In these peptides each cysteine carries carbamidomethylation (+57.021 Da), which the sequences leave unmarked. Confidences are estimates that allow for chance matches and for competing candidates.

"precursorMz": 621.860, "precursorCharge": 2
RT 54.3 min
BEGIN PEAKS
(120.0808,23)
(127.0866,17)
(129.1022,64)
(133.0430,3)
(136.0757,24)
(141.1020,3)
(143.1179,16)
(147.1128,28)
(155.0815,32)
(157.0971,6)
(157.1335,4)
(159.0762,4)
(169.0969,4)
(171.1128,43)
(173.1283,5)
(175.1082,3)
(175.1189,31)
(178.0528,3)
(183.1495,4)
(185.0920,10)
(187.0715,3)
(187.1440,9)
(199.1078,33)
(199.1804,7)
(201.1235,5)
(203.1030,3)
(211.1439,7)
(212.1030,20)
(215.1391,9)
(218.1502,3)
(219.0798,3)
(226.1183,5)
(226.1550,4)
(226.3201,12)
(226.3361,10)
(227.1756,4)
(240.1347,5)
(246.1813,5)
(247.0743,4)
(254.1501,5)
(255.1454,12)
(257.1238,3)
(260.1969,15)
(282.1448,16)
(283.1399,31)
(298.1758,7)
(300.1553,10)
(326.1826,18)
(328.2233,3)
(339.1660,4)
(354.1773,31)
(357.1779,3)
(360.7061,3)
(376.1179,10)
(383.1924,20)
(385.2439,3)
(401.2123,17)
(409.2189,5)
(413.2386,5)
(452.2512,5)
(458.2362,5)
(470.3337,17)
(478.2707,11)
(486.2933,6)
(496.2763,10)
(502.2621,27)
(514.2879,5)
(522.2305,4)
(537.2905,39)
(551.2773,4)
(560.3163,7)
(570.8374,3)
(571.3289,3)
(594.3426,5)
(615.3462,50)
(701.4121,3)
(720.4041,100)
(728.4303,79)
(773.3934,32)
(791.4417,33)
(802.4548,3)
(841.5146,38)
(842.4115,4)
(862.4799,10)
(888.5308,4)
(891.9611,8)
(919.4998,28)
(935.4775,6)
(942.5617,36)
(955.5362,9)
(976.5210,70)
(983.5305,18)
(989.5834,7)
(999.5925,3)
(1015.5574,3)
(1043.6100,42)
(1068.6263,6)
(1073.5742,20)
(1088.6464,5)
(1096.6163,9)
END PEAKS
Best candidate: TPTTILLTPER isolated at M+1
Certainty: 0.90
Lower-ranked matches: none close
Modified residues: none; Elemental formula: C55H96N14O18; Calculated monoisotopic mass: 1240.7027 Da; Share of listed intensity explained: 30%; Observed mass: 1241.705 Da (M+1 peak); Stretches of unproven order: T4-I5, P9-E10
Fragment matches: 175.1189 = y1, 401.2123 = y3, 502.2621 = y4, 615.3462 = y5, 728.4303 = y6, 942.5617 = y8, 1043.6100 = y9, 570.8374 = y10++, 199.1078 = b2, 300.1553 = b3, 514.2879 = b5, 282.1448 = b3-H2O, 383.1924 = b4-H2O, 496.2763 = b5-H2O, 171.1128 = a2, 486.2933 = a5, 328.2233 = TIL internal, 413.2386 = PTTI internal
Looks chimeric with: GPVTFRDPLLK, 2+, precursor 621.86. Ions: 147.1128 = y1, 155.0815 = b2, 254.1501 = b3, 260.1969 = y2, 470.3337 = y4, 773.3934 = b7, 888.5308 = y7, 983.5305 = b9, 989.5834 = y8, 1088.6464 = y9, 1096.6163 = b10

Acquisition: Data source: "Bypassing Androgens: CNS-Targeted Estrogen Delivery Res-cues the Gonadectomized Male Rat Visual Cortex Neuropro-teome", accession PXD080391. Taxon: Rattus norvegicus. Experimental condition: strain: Brown Norway; material: visual cortex; treatment: orchiectomy. The protein sample was treated with trypsin for digestion. Instrument = Orbitrap Exploris 480.